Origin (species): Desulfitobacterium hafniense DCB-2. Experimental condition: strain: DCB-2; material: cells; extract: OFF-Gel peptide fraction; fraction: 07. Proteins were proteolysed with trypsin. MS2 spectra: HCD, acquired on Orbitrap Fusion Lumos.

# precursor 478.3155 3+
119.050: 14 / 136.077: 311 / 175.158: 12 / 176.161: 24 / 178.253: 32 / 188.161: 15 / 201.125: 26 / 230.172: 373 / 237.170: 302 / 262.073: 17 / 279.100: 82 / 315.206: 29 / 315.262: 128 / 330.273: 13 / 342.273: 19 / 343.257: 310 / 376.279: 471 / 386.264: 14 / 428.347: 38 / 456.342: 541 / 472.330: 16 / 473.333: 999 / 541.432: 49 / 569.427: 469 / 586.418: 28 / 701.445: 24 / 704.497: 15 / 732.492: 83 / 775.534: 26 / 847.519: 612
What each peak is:
376.279  y1
473.333  y2
237.170  y2(2+)
586.418  y3
701.445  y4
343.257  b1
456.342  b2
569.427  b3
732.492  b4
847.519  b5
315.262  a1
428.347  a2
541.432  a3
704.497  a4
279.100  int YD
136.077  immonium Y
230.172  tag ion
Peptide call: (+229.16)-ILIYDLPK(+229.16), probability 99%
Elemental formula: C64[13C]8H119N11[15N]2O16
Error: +9.7 ppm
Explained intensity: 95%
Bond coverage: 7 of 7
Protein: Transcriptional regulator, Crp/Fnr family (Dhaf_2618, B8FVD5)
Position in protein: 210-217
Species: Desulfitobacterium hafniense